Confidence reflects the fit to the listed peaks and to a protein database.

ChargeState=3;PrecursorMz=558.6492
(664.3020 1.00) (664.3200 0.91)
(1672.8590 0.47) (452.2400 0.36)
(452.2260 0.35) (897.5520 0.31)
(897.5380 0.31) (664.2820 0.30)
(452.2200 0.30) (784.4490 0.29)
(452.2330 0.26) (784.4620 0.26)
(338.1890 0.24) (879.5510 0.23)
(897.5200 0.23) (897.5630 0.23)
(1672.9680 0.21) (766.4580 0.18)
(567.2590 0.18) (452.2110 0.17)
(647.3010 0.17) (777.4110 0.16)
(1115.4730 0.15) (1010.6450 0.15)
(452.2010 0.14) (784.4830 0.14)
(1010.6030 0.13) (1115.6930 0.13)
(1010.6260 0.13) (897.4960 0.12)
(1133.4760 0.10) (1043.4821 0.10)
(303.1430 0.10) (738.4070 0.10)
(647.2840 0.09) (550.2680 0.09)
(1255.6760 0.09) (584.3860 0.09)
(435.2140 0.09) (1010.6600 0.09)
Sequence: VVDLKQTIIPDYRN
Confidence: 90%
Next best: none
Mods: none; Monoisotopic mass: 1672.9148 Da; Precursor error: +6.5 ppm; Explained intensity: 33%; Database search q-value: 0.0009; Neutral mass: 1672.926 Da; Order not shown by the fragments: D3-T7, Y12-N14
Interpreted peaks:
- 664.30: y5
- 452.23: y3
- 897.54: b8
- 784.46: b7
- 879.55: b8-H2O
- 766.46: b7-H2O
- 567.26: y4
- 777.41: y6
- 1010.63: b9
- 738.41: y12^2
- 647.28: y5-NH3
- 435.21: y3-NH3

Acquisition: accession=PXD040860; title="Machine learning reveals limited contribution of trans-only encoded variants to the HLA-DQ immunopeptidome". organism=Homo sapiens. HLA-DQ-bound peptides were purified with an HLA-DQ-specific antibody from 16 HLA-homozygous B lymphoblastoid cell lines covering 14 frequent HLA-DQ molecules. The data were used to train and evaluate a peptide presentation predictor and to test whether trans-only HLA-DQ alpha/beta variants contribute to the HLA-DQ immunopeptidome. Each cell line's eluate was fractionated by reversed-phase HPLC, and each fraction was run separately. Conditions of this sample: run type: fraction series; strain: IHW09063; material: HLA-homozygous B lymphoblastoid cells; medium: RPMI with 15% fetal bovine serum and sodium pyruvate; extract: HLA-DQ-bound peptides (SPVL3 antibody affinity eluate); fraction: RP-HPLC fraction 20. No digest: the peptides were measured without adding a protease. The mass spectrometer used for acquisition was TripleTOF 5600.